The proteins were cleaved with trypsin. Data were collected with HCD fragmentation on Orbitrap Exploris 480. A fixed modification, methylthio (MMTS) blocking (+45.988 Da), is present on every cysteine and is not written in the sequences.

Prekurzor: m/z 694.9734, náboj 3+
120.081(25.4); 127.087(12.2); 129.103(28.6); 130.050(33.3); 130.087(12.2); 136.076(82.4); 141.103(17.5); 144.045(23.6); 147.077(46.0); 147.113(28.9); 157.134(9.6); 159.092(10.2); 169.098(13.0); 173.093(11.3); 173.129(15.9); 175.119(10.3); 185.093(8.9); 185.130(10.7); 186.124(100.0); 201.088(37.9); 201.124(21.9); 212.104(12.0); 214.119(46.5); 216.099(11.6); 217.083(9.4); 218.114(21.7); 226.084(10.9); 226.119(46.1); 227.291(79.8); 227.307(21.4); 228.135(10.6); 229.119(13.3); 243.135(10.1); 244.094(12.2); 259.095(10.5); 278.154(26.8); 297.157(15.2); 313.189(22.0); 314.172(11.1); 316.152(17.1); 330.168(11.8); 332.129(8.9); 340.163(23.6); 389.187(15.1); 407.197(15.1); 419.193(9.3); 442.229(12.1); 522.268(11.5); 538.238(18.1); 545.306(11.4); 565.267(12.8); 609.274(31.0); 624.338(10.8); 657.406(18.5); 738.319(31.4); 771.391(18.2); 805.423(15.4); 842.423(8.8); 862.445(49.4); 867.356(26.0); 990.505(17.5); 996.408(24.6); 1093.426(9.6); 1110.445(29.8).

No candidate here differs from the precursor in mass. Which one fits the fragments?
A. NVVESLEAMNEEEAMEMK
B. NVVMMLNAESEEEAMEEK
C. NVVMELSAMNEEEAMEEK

A: NVVESLEAMNEEEAMEMK. How many b and y ions does each candidate match? 14 for A, 3 for B and 3 for C.

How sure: near certain, 99%
Fragment assignments: 186.12 a2, 214.12 b2, 738.32 y6, 609.27 y5, 1110.45 y9, 147.11 y1, 129.10 y1-H2O, 278.15 y2, 867.36 y7, 996.41 y8, 313.19 b3, 771.39 b7, 538.24 y4, 316.15 internal VES, 389.19 y3-H2O, 407.20 y3, 130.09 y1-NH3, 442.23 b4, 330.17 internal ESL, 314.17 internal LEA, 624.34 b6-H2O, 1093.43 y9-NH3, 332.13 internal EAM, 842.42 b8